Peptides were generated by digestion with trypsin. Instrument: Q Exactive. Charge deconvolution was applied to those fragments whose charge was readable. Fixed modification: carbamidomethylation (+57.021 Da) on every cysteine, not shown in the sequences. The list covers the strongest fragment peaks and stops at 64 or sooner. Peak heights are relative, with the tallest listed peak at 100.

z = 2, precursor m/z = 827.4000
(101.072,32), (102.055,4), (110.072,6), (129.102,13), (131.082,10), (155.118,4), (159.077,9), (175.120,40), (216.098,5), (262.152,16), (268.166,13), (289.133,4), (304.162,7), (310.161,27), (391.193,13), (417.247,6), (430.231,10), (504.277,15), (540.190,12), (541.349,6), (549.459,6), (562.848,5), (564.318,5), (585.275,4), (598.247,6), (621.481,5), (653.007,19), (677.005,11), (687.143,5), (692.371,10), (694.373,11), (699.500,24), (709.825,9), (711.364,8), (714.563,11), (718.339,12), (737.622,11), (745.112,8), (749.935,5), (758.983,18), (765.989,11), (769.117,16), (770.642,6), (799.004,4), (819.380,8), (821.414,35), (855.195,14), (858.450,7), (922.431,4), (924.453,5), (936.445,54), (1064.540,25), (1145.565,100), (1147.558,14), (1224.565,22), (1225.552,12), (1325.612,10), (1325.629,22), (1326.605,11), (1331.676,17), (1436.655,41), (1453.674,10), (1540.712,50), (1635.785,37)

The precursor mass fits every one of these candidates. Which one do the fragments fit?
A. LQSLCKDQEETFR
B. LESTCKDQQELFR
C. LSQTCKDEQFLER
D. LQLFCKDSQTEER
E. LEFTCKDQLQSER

LSQTCKDEQFLER, candidate C.

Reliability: secure, 99%
Identified fragments:
  101.072 immonium Q
  102.055 immonium E
  175.120 y1
  304.162 y2
  417.247 y3
  430.231 b4
  564.318 y4
  692.371 y5
  718.339 y11-H2O^2
  821.414 y6
  936.445 y7
  1064.540 y8
  1224.565 y9
  1325.612 y10
  1326.605 y10 iso1
  1436.655 y11-NH3
  1453.674 y11
  1540.712 y12